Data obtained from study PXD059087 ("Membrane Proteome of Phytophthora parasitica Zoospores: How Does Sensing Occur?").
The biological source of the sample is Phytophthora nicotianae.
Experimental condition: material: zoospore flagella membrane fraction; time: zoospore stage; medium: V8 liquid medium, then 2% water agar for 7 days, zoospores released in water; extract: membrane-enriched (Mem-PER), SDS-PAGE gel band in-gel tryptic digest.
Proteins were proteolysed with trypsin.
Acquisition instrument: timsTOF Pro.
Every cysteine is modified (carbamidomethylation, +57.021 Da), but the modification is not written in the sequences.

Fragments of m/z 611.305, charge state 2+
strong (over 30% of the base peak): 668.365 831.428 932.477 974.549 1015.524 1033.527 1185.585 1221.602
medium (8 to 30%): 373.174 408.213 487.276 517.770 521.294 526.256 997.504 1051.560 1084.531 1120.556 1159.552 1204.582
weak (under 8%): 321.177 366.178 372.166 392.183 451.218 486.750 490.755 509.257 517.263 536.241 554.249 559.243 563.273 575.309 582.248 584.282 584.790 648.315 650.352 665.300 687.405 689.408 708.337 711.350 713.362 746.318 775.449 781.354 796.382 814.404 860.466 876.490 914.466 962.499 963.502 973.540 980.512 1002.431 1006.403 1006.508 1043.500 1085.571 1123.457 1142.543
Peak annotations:
y3: 321.18
b4-18: 373.17
y4: 408.21
y9^2: 517.26
y5: 521.29
a5: 526.26
b5-18: 536.24
b5: 554.25
y6-18: 650.35
y6: 668.37
b7-18: 796.38
b7: 814.40
y7: 831.43
y8-18: 914.47
y8: 932.48
y9-18: 1015.52
y9: 1033.53
y10: 1120.56
precursor: 1221.60
ID: TSTTYFLSSSK (prob. 99%)
Modifications: none
Theoretical neutral mass: 1220.5925 Da
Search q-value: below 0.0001